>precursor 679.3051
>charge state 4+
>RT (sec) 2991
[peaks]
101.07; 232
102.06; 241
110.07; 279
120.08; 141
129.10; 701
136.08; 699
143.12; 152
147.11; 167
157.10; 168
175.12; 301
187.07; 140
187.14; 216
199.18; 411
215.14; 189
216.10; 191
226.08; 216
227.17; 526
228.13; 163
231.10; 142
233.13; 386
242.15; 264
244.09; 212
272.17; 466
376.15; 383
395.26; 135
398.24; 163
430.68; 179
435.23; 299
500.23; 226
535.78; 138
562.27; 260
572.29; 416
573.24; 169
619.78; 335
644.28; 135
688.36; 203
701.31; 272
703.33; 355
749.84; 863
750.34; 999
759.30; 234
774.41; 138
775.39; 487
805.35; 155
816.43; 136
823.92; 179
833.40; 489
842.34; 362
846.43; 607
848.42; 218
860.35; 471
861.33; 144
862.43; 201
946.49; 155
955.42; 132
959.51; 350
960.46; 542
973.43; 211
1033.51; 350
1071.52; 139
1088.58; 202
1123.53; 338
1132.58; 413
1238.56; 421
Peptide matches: {"YSHGQADTLNEPYDYGSIMHYPR": "99%"}
Mods: none; Molecular formula: C120H168N32O39S; Theoretical neutral mass: 2713.1867 Da; Precursor mass error: +1.7 ppm; Intensity explained: 59%; Bonds covered: 15 of 22; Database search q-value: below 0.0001; Protein: Metalloendopeptidase (LOC116290533, A0A6P8HLG2); Residues: 259-281; Measured neutral mass: 2713.191 Da; Stretches of unproven order: Y1-Q5, N10-E11, G16-I18
Peak labels: y1 = 175.12, y2 = 272.17, y3 = 435.23, y4 = 572.29, y5 = 703.33, y8 = 960.46, y9 = 1123.53, y9^2+ = 562.27, y10 = 1238.56, y10^2+ = 619.78, y11^2+ = 701.31, y12^2+ = 749.84, y12^3+ = 500.23, b5 = 573.24, b6 = 644.28, b7 = 759.30, b8 = 860.35, b8^2+ = 430.68, b9 = 973.43, y13-H2O^2+ = 805.35, b8-H2O = 842.34, b9-H2O = 955.42, int. AD = 187.07, int. TL-CO = 187.14, int. TL = 215.14, int. NE-CO = 216.10, int. NE-H2O = 226.08, int. LN = 228.13, int. NE = 244.09, int. PYD = 376.15, Imm-Q = 101.07, Imm-E = 102.06, Imm-H = 110.07, Imm-Y = 136.08, y12^2+ isotope = 750.34
Looks chimeric with: VGIQLASGEIVDR (2+), giving b2 = 157.10, b4 = 398.24, y6 = 688.36, y7 = 775.39, y8 = 846.43, y9 = 959.51

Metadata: Organism: Actinia fragacea. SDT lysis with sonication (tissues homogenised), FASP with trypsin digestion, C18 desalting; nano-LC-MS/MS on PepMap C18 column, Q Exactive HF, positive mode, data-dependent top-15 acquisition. Experimental condition: material: nematocysts; extract: SDT buffer protein extract, trypsin digest. Digested with trypsin. Mass spectrometer: Q Exactive HF.